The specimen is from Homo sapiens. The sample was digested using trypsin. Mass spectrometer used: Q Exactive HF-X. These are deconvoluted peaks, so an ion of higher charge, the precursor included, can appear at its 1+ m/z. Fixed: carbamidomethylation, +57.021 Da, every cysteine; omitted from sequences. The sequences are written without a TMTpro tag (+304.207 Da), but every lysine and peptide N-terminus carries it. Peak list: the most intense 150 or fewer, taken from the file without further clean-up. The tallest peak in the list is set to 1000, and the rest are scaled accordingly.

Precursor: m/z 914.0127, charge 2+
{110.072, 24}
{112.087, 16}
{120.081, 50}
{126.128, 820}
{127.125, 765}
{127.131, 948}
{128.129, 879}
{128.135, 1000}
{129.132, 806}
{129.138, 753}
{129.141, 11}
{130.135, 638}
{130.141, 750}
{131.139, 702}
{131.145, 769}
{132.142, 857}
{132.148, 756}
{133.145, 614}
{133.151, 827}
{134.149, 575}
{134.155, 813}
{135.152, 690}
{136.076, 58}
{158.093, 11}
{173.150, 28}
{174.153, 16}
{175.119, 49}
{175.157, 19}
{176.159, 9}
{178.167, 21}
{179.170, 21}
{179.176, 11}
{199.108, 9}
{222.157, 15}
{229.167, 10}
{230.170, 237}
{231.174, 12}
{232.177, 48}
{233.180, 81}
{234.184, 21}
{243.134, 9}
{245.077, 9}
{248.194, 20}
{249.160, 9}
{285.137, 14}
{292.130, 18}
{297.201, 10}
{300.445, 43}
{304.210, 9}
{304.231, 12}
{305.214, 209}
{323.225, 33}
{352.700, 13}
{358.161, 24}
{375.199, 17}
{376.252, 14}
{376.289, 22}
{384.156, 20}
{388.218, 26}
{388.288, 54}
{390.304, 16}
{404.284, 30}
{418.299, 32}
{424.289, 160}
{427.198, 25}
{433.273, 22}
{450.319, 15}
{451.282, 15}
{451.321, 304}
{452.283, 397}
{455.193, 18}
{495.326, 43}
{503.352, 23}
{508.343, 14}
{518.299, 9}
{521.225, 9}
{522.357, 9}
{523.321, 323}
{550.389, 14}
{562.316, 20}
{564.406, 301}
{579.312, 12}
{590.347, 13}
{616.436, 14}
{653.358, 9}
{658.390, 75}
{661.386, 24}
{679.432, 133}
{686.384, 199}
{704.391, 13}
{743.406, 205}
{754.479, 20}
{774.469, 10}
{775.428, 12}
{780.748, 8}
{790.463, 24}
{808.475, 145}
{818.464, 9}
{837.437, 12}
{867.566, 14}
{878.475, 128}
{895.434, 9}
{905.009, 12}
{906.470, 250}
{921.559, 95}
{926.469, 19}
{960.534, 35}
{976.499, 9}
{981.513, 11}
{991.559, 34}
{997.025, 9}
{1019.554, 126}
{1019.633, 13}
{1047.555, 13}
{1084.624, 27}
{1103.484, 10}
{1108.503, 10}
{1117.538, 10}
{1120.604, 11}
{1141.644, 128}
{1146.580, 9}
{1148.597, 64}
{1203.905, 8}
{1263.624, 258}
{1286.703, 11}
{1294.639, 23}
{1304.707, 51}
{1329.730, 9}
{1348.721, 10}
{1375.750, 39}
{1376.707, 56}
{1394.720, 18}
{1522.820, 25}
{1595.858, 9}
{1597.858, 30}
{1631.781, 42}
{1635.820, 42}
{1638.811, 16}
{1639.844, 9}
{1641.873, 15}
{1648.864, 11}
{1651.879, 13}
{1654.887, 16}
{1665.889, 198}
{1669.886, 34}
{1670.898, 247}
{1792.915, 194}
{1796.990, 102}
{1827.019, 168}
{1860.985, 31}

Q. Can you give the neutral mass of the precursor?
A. Mass (neutral) 1826.011 Da, computed as (m/z − 1.00728) × 2.

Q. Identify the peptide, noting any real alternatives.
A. FAYGYIEDLK [0.99]

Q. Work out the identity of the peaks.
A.
  120.081 imm F
  126.128 tag reporter
  127.125 tag reporter
  127.131 tag reporter
  128.129 tag reporter
  128.135 tag reporter
  129.132 tag reporter
  129.138 tag reporter
  129.141 tag reporter
  130.135 tag reporter
  130.141 tag reporter
  131.139 tag reporter
  131.145 tag reporter
  132.142 tag reporter
  132.148 tag reporter
  133.145 tag reporter
  133.151 tag reporter
  134.149 tag reporter
  134.155 tag reporter
  135.152 tag reporter
  136.076 imm Y
  243.134 int IE
  245.077 int ED
  292.130 int AYG
  305.214 cleaved tag
  358.161 int IED
  384.156 int YGY
  424.289 a1
  451.321 y1
  452.283 b1
  455.193 int AYGY
  495.326 a2
  521.225 int YIED
  523.321 b2
  562.316 y7-H2O^2
  564.406 y2
  658.390 a3
  679.432 y3
  686.384 b3
  743.406 b4
  790.463 y4-H2O
  808.475 y4
  878.475 a5
  905.009 prec-H2O^2
  906.470 b5
  921.559 y5
  991.559 a6
  1019.554 b6
  1084.624 y6
  1120.604 a7
  1141.644 y7
  1148.597 b7
  1263.624 b8
  1286.703 y8-H2O
  1304.707 y8
  1348.721 a9
  1375.750 y9
  1376.707 b9
  1827.019 prec

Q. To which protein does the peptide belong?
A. Leukocyte elastase inhibitor (SERPINB1, P30740), residues 204 to 213.

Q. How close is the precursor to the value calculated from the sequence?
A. We calculate m/z 914.0128, so the error is -0.2 ppm.

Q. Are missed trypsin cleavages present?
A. No missed sites.

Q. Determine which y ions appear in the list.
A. y1, y2, y3, y4, y5, y6, y7, y8 and y9.